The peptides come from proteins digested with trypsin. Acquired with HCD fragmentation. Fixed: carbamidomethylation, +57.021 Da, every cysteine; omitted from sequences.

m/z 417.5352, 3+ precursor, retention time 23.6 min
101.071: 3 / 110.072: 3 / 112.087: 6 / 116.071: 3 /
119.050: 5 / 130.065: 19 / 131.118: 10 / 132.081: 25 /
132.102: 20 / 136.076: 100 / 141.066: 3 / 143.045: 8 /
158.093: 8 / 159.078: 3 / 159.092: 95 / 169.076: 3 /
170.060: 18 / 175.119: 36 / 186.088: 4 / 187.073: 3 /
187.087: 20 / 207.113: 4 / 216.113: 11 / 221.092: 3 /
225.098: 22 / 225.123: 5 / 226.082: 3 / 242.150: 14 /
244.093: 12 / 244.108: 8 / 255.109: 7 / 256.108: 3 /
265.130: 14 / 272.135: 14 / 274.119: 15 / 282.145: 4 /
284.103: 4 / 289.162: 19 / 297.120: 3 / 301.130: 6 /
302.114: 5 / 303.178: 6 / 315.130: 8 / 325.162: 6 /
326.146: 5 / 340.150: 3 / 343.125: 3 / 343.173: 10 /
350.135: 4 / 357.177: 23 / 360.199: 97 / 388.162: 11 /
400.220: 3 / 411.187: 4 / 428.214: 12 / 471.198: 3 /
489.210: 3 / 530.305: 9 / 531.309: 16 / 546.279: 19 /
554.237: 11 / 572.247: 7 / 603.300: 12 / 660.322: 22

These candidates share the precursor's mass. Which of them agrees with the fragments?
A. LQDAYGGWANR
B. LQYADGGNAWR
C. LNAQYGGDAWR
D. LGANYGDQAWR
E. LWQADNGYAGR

A

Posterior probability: 99%
Annotated peaks:
m/z 101.071: Imm-Q
m/z 112.087: Imm-R-NH3
m/z 136.076: Imm-Y
m/z 158.093: y1-NH3
m/z 159.078: internal-DA-CO
m/z 159.092: Imm-W
m/z 175.119: y1
m/z 186.088: internal-AN
m/z 187.073: internal-DA
m/z 216.113: internal-GW-CO
m/z 221.092: internal-YG
m/z 225.123: b2-NH3
m/z 242.150: b2
m/z 244.093: internal-QD
m/z 244.108: internal-GW
m/z 265.130: y4-NH3++
m/z 272.135: y2-NH3
m/z 289.162: y2
m/z 301.130: internal-GGW
m/z 315.130: internal-QDA
m/z 340.150: b3-NH3
m/z 343.173: y3-NH3
m/z 350.135: internal-DAY
m/z 357.177: b3
m/z 360.199: y3
m/z 400.220: a4
m/z 411.187: b4-NH3
m/z 428.214: b4
m/z 546.279: y4
m/z 603.300: y5
m/z 660.322: y6